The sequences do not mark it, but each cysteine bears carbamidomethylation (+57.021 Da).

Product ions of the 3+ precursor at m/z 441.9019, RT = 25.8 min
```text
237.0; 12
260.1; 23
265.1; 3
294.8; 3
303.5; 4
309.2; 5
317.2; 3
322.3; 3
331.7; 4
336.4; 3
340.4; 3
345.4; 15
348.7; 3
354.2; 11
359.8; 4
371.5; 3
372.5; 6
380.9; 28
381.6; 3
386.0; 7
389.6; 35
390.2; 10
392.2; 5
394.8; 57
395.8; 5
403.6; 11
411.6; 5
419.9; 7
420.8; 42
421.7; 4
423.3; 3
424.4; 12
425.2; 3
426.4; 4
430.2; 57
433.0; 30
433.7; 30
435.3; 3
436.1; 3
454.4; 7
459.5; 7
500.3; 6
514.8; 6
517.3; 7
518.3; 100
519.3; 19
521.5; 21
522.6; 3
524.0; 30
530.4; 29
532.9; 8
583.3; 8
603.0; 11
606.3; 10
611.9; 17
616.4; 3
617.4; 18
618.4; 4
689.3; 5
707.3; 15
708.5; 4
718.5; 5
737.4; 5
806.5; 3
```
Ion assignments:
260.1,y2
265.1,b2
309.2,y5++
345.4,b6-H2O++
354.2,b6++ or y9+++
359.8,y6++
394.8,b7-H2O++
403.6,b7++
500.3,y4-H2O
518.3,y4
519.3,y4 isotope
524.0,b9-H2O++
530.4,y9++
532.9,b9++
603.0,y10-H2O++
606.3,b5
611.9,y10++
617.4,y5
618.4,y5 isotope
689.3,b6-H2O
707.3,b6
708.5,b6 isotope
718.5,y6
806.5,b7
First choice: TYRANTVEELK 99%
Mods: none
Elemental formula: C57H94N16O20
Monoisotopic mass: 1322.6830 Da
Precursor mass error: +0.6 ppm
Matched intensity: 50%
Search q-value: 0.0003
Precursor neutral mass: 1322.684 Da
Order not fixed by the main ion series: R3-N5, L10-K11

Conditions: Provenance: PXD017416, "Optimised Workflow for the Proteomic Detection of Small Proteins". The biological material was derived from Bacillus subtilis subsp. subtilis str. 168. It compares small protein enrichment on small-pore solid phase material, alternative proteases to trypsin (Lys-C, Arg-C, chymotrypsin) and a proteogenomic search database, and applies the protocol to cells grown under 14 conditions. Sample conditions: strain: 168 trp+; material: cells; extract: Lys-C digest; method: LTQ Orbitrap Elite, CID. Protease: trypsin. Fragmentation by CID. MS2 resolution: low (0.5 m/z tolerance).